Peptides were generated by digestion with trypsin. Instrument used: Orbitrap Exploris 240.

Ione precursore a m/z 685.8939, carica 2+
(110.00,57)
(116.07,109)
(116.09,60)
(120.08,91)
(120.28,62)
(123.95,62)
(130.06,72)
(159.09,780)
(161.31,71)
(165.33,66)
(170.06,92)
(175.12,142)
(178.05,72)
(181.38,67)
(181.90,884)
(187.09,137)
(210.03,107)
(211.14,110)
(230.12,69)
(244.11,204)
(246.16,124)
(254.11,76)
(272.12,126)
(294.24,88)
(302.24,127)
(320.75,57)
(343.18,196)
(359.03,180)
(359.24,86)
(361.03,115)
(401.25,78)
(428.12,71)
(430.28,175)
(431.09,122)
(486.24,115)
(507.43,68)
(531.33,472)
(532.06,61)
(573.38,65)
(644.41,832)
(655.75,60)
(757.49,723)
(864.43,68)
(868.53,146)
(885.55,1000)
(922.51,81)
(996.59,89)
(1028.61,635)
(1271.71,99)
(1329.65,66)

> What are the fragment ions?
175.12 y1 +R
246.16 y2 +A
359.24 y3 +I
430.28 y4 +A
531.33 y5 +T
644.41 y6 +L
757.49 y7 +L
885.55 y8 +Q
1028.61 y9 +E[Methyl]
1271.71 y11 +GW
343.18 b3 +VGW
486.24 b4 +E[Methyl]
868.53 y8-NH3
244.11 int GW
254.11 int E[Methyl]Q-H2O
272.12 int E[Methyl]Q
159.09 immonium W

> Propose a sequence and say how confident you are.
VGWE[Methyl]QLLTAIAR
ID confidence: 0.90
Other possibilities: nothing close